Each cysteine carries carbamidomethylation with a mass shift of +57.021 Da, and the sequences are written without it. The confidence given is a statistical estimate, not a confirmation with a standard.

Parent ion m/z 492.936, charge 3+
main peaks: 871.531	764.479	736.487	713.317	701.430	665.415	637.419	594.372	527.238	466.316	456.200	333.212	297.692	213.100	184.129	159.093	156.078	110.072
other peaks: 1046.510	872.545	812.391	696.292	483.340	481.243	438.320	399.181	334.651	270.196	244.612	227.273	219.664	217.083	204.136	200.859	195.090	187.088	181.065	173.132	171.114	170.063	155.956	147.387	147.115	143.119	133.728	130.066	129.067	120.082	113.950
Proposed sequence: RIPVQAVWAGWGH
Reliability: 0.99
Formula: C70H101N21O15; Bonds covered: 11 of 12; Observed mass: 1475.786 Da; Order taken from the database: R1-I2
Marked peaks:
156.078: y1
213.100: y2
399.181: y3
456.200: y4
527.238: y5
713.317: y6
812.391: y7
270.196: b2
184.129: b3^2+
466.316: b4
594.372: b5
297.692: b5^2+
665.415: b6
333.212: b6^2+
764.479: b7
195.090: y2-H2O
438.320: a4
637.419: a6
736.487: a7
129.067: internal AG
143.119: internal AV-CO
171.114: internal AV
110.072: imm(H)
159.093: imm(W)

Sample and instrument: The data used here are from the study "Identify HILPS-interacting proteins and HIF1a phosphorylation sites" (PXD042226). The sample was taken from Homo sapiens. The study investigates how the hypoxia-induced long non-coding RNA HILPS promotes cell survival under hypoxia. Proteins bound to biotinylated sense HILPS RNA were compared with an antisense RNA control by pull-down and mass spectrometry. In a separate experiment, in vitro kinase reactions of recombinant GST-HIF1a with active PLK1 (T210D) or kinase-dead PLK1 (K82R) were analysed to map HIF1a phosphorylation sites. Biotinylated RNA pull-downs run on SDS-PAGE, whole-lane gel slices excised; kinase reactions (PLK1, GST-HIF1a, cold ATP, 30°C 1 h) run on SDS-PAGE, GST-HIF1a bands excised; in-gel digestion, LC-MS/MS on Q Exactive. Recorded for this sample: material: RNA pull-down eluate; treatment: bait: biotinylated antisense HILPS RNA (control). Proteins were cut into peptides with trypsin. Instrument: Q Exactive; fragmentation: HCD.